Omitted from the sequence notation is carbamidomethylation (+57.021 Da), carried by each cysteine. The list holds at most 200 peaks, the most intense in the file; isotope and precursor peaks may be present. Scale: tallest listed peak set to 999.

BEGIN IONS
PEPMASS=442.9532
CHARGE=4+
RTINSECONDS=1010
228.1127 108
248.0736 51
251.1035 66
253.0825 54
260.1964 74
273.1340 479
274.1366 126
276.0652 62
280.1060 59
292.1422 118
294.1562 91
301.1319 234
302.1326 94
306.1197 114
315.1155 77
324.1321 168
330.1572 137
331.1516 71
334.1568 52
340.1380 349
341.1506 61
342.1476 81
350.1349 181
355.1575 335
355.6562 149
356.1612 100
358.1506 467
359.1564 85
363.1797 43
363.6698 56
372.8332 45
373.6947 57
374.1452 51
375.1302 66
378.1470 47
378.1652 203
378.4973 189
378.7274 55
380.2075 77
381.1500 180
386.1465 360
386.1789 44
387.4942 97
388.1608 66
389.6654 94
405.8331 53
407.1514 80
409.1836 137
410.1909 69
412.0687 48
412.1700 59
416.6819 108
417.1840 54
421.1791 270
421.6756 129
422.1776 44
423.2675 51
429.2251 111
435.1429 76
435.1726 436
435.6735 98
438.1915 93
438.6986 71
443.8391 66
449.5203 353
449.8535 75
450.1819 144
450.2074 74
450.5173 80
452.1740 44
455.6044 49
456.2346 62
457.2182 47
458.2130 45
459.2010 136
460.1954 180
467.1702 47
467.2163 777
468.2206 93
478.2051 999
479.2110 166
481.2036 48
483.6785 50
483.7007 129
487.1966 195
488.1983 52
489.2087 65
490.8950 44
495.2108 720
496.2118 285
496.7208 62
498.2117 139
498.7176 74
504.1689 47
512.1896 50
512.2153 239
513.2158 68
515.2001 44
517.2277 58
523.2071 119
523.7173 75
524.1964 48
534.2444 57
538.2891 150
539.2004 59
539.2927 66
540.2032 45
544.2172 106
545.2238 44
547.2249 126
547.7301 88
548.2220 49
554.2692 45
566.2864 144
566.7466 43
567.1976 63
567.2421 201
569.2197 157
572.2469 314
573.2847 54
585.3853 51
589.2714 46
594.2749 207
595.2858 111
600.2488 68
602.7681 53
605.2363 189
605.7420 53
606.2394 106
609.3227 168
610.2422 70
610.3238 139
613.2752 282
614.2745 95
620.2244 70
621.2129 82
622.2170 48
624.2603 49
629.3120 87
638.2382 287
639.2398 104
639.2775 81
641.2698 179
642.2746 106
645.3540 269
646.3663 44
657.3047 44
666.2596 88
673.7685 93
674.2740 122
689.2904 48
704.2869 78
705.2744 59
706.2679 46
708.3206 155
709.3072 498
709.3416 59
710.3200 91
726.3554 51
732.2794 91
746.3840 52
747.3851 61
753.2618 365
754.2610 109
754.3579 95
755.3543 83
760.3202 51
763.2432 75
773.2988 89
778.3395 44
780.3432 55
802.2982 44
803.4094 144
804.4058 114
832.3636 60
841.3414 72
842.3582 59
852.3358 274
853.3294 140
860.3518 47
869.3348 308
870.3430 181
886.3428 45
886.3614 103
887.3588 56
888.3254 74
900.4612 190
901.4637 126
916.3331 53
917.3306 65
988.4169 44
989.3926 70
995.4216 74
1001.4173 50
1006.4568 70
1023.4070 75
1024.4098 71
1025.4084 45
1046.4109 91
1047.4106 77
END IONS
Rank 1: HYGHVDCPGHADYIK (confidence 0.99)
Formula: C78H109N23O23S
Precursor mass error: +2.8 ppm
Share of listed intensity explained: 50%
Backbone bonds with an ion: 12 of 14
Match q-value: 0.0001
Observed mass: 1767.784 Da
Identified fragments: y2 at 260.1964 | a2 at 273.1340 | a2 iso1 at 274.1366 | int(PGH) at 292.1422 | int(GHV) at 294.1562 | b2 at 301.1319 | b2 iso1 at 302.1326 | int(CPG) at 315.1155 | int(HAD) at 324.1321 | a3 at 330.1572 | b3-H2O at 340.1380 | int(ADY) at 350.1349 | b6^2 at 355.1575 | b6^2 iso1 at 355.6562 | b6^2 iso2 at 356.1612 | b3 at 358.1506 | b3 iso1 at 359.1564 | int(PGHA) at 363.1797 | y6^2 at 373.6947 | int(GHAD) at 381.1500 | b10^3 at 387.4942 | int(GHVD) at 409.1836 | int(GHVD) iso1 at 410.1909 | y3 at 423.2675 | b7^2 at 435.1726 | b7^2 iso1 at 435.6735 | prec-NH3^4 at 438.6986 | b12^3 at 449.5203 | b12^3 iso1 at 449.8535 | int(CPGH) at 452.1740 | int(YGHV) at 457.2182 | a4 at 467.2163 | a4 iso1 at 468.2206 | int(PGHAD) at 478.2051 | int(PGHAD) iso1 at 479.2110 | b8^2 at 483.7007 | int(HADY) at 487.1966 | int(HADY) iso1 at 488.1983 | b4 at 495.2108 | b4 iso1 at 496.2118 | int(HVDC) at 512.1896 | b9^2 at 512.2153 | y4 at 538.2891 | y4 iso1 at 539.2927 | a5 at 566.2864 | b5 at 594.2749 | y5 at 609.3227 | y5 iso1 at 610.3238 | int(PGHADY) at 641.2698 | int(PGHADY) iso1 at 642.2746 | b12^2 at 673.7685 | b12^2 iso1 at 674.2740 | b6 at 709.3072 | y6 at 746.3840 | y7 at 803.4094 | y7 iso1 at 804.4058 | a7 at 841.3414 | b7 at 869.3348 | b7 iso1 at 870.3430 | y8 at 900.4612 | y8 iso1 at 901.4637 | a9 at 995.4216 | b9 at 1023.4070 | b9 iso1 at 1024.4098 | b9 iso2 at 1025.4084

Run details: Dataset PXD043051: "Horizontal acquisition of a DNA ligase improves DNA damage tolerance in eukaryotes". Organism of origin: Adineta vaga. Sample details: material: whole animal soluble protein extract. For digestion, trypsin was used. Spectra from timsTOF Pro.